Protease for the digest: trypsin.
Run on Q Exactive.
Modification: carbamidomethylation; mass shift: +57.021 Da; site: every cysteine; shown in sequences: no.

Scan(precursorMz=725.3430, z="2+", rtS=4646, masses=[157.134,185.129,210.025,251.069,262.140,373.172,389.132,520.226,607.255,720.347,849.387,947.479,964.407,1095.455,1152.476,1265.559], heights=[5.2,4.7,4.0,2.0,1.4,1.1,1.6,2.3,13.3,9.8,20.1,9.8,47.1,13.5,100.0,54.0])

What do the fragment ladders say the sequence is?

Precursor neutral mass is 1448.671 Da (m/z 725.3430, charge state 2+).

y series read C-terminus first; origin at water plus a proton (19.018):
y2 262.140: +243.122 = a gap, perhaps D + K, or R + S
y4 520.226: +258.086 = a gap consistent with E + E
y5 607.255: +87.029 = S
y6 720.347: +113.092 = L/I
y7 849.387: +129.040 = E
y8 964.407: +115.020 = D
y9 1095.455: +131.048 = M
y10 1152.476: +57.021 = G
y11 1265.559: +113.083 = L/I
Intact peptide (MH+) less the final y ion: 184.12 = a gap, perhaps A + L/I

That gives (184.12 Da)LGMDELS(258.086 Da)(243.122 Da); these steps do not settle the rest. Read L as L or I.

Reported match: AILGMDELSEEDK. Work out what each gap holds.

Gap 184.12 -> AI (184.121)
Gap 258.086 -> EE (258.085)
Gap 243.122 -> DK (243.122)
Whole peptide: calculated 1448.670 Da, measured 1448.671.

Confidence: firm
What each peak is: 157.134 -> a2, 185.129 -> b2, 262.140 -> y2, 373.172 -> y3-H2O, 520.226 -> y4, 607.255 -> y5, 720.347 -> y6, 849.387 -> y7, 964.407 -> y8, 1095.455 -> y9, 1152.476 -> y10, 1265.559 -> y11